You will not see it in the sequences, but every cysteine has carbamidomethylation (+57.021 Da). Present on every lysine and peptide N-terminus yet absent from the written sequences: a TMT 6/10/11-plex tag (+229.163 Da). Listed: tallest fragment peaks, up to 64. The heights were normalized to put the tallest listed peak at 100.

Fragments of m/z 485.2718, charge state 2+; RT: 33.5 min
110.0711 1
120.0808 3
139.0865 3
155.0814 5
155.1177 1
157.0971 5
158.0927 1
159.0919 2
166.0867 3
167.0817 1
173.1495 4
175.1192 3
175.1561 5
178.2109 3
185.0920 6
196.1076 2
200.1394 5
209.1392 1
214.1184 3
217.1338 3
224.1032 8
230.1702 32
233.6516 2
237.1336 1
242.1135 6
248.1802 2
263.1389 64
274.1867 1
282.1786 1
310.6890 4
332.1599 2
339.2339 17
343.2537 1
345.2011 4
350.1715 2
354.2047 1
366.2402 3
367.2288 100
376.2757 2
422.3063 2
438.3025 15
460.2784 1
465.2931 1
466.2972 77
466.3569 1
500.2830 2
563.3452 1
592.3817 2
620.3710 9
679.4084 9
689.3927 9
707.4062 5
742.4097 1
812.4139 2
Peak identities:
y1: 166.0867
y2: 263.1389
y3: 350.1715
b1: 367.2288
b2: 466.2972
b3: 563.3452
b4: 620.3710
b4^2: 310.6890
b5: 707.4062
b5^2: 354.2047
y3-H2O: 332.1599
b5-H2O: 689.3927
b5-H2O^2: 345.2011
a1: 339.2339
a2: 438.3025
a5: 679.4084
int(PG): 155.0814
int(SP-CO): 157.0971
int(SP-H2O): 167.0817
int(SP): 185.0920
int(PGS-H2O): 224.1032
int(PGS): 242.1135
imm. H: 110.0711
imm. F: 120.0808
cleaved tag: 230.1702
Candidate: HVPGSPF
Assignment confidence: almost certain
Calculated monoisotopic mass: 968.5283 Da; Error: +0.8 ppm; Matched intensity: 87%; Bond coverage: 6 of 6; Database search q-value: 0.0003; Precursor neutral mass: 968.529 Da; Specificity: one end was not made by the enzyme; Order not shown by the fragments: none

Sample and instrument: Species of origin: Mus musculus. Whole muscle lysed, acto-myosin removed by precipitation, trypsin digest, isobaric TMT labelling, pooled and fractionated by high pH reverse phase; nano UPLC C18 on Orbitrap with HCD and EThcD fragmentation. Experimental condition: run type: fraction series; material: soleus muscle. The peptides result from digestion with trypsin. Run on LTQ Orbitrap Elite, fragmented with HCD.